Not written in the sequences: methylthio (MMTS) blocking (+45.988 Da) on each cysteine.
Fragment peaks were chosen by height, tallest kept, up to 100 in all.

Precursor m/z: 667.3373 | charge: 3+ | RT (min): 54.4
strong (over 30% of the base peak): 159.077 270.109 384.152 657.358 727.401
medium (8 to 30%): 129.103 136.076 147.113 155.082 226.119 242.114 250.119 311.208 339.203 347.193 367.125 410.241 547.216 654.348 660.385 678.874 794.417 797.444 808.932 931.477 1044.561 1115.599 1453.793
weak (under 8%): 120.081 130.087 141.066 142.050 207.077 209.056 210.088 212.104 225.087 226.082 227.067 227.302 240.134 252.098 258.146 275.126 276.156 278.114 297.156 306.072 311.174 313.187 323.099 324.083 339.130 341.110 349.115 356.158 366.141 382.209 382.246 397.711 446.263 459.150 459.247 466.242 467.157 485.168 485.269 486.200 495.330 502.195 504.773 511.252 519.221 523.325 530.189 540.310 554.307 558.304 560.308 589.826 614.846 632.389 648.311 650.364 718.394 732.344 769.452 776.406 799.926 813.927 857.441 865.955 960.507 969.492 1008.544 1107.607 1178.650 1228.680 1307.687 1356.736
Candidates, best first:
1) [+26.0157]-DQNYPGAIAIHHPNVAEK	80%
2) anything else	20%
Neutral mass: 1998.990 Da
Assigned peaks:
mz,ion
727.40,y(14) 2+
270.11,b(2)
657.36,y(6)
384.15,b(3)
931.48,y(8)
794.42,y(7)
1115.60,y(10)
226.12,internal PGA
242.11,a(2)
367.13,b(3)-NH3
410.24,internal PGAIA
678.87,y(13) 2+
1044.56,y(9)
808.93,y(15) 2+
136.08,Y immonium
250.12,internal NY-CO
347.19,y(3)
339.20,internal PGAI
147.11,y(1)
129.10,y(1)-H2O
547.22,b(4)
155.08,internal PG
1453.79,y(14)
865.96,y(16) 2+
523.33,internal PGAIAI
276.16,y(2)
558.30,y(10) 2+
519.22,a(4)
776.41,y(7)-H2O
258.15,y(2)-H2O
614.85,y(11) 2+
366.14,b(3)-H2O
1228.68,y(11)
130.09,y(1)-NH3
1356.74,y(13)
466.24,y(8) 2+
650.36,y(12) 2+
252.10,b(2)-H2O
857.44,y(16)-NH3 2+
718.39,y(14)-H2O 2+
511.25,internal PNVAE
278.11,internal NY
313.19,internal GAIA
275.13,internal HH
446.26,y(4)
212.10,internal PN
530.19,b(4)-NH3
311.17,internal PNV
356.16,a(3)
459.25,internal AIHH
560.31,y(5)
799.93,y(15)-H2O 2+
142.05,b(1)
397.71,y(7) 2+
382.21,internal PNVA

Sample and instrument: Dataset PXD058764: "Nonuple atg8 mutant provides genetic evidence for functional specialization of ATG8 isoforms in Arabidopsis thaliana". The sample was obtained from Arabidopsis thaliana. Recorded for this sample: strain: Col-0; material: seedlings, 7-day-old; extract: streptavidin pull-down of biotinylated proteins, on-bead trypsin digest. Proteins were proteolysed with trypsin. Instrument used: Orbitrap Exploris 480. Fragmentation used: HCD.